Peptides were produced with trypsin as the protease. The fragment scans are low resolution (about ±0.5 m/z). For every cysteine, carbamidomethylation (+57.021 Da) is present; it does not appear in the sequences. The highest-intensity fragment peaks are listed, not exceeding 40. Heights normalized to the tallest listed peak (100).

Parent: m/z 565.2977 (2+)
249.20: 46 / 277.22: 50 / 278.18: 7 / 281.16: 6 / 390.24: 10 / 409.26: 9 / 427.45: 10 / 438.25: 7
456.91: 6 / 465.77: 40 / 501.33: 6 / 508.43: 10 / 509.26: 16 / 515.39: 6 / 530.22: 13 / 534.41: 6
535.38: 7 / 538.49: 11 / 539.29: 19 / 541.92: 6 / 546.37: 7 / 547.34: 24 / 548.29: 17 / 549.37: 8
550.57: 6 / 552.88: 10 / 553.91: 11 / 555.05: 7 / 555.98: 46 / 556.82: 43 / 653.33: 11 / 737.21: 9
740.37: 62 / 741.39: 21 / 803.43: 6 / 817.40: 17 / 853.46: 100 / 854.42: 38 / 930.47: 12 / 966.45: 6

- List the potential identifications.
  YLISNTYQK
Certainty: 99%

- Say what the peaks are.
  - y3, 438.25
- y4, 539.29
- y5, 653.33
- y6, 740.37
- y7, 853.46
- y7++, 427.45
- b2, 277.22
- b3, 390.24
- a2, 249.20
- precursor-H2O++, 555.98
- y6 isotope, 741.39
- y7 isotope, 854.42

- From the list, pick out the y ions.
  y3, y4, y5, y6 and y7.

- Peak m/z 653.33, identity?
  m/z 653.33 = y5; the last 5 residues (NTYQK), charge 1+.

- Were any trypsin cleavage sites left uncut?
  No.

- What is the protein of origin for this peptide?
  Uncharacterized protein (A0A8W8NZX7), residues 172 to 180 (other genes whose proteins hold it: 5).